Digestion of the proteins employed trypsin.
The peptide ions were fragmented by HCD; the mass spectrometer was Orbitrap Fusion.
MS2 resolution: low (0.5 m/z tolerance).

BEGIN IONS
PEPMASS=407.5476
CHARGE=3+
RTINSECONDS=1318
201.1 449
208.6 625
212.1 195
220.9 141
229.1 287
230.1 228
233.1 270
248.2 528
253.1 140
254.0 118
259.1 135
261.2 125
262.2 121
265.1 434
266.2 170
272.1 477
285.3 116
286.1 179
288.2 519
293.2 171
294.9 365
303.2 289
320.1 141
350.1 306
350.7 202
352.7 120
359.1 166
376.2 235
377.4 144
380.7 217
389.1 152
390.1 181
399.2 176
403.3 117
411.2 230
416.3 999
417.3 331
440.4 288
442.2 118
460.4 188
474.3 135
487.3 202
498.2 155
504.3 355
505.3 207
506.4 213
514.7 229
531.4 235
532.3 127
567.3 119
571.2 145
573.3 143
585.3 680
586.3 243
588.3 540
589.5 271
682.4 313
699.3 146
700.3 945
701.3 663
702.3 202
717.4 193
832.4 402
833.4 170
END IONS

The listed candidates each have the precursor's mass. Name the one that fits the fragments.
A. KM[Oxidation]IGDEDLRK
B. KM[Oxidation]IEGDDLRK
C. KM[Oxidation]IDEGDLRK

It is C, KM[Oxidation]IDEGDLRK. For the b and y ions, the match counts are 8 for A, 9 for B and 14 for C.

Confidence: very strong, 99%
Marked peaks: 303.2 (y2) | 416.3 (y3) | 531.4 (y4) | 588.3 (y5) | 294.9 (y5(2+)) | 717.4 (y6) | 832.4 (y7) | 504.3 (b4) | 403.3 (b7(2+)) | 285.3 (y2-H2O) | 248.2 (a2) | 417.3 (y3 isotope) | 589.5 (y5 isotope) | 833.4 (y7 isotope)